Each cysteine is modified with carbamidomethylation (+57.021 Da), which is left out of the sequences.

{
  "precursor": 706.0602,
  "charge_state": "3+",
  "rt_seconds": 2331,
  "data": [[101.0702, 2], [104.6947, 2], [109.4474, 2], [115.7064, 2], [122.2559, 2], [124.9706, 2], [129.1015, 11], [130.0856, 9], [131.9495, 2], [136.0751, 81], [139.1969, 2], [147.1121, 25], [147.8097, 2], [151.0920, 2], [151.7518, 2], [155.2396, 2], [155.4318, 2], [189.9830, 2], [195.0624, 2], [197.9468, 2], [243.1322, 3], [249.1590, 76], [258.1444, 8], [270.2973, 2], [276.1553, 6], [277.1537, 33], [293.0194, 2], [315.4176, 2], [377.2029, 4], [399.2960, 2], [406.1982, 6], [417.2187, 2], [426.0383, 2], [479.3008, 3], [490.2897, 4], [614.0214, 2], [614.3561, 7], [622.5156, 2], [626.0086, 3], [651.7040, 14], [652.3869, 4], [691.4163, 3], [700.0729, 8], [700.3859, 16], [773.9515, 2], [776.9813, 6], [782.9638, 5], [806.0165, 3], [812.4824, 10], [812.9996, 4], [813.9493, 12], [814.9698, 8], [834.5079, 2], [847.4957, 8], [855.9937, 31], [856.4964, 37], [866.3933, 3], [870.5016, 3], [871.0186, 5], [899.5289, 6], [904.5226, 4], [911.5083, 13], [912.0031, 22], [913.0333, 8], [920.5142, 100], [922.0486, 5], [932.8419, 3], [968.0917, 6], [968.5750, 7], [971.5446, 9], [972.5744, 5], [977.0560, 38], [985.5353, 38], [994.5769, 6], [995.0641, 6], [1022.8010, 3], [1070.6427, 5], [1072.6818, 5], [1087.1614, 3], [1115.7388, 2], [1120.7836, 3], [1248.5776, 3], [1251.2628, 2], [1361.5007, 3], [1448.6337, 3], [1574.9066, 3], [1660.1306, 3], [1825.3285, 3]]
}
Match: YLESAGARVVPVRLDLTEK 90%
Elemental formula: C94H158N26O29 | Error: -4.7 ppm | Matched intensity: 72% | Taxon: Homo sapiens | Order taken from the database: A5-D15
Ion assignments: 147.11 -> y1; 276.16 -> y2; 377.20 -> y3; 490.29 -> y4; 812.48 -> y15^2; 855.99 -> y16^2; 920.51 -> y17^2; 977.06 -> y18^2; 651.70 -> y18^3; 277.15 -> b2; 406.20 -> b3; 813.95 -> b15^2; 985.54 -> b18^2; 129.10 -> y1-18; 130.09 -> y1-17; 258.14 -> y2-18; 911.51 -> y17-18^2; 912.00 -> b17-18^2; 249.16 -> a2; 700.39 -> precursor-17^3; 243.13 -> internal-LE; 136.08 -> immonium Y; 856.50 -> y16^2+i

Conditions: Sample species: Homo sapiens. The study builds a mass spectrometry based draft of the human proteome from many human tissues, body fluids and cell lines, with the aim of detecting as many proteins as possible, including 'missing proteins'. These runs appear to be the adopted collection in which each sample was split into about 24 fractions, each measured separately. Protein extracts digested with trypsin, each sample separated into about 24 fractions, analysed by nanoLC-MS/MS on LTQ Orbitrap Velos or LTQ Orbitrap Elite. Enzyme used for proteolysis: trypsin. Frag. method: HCD.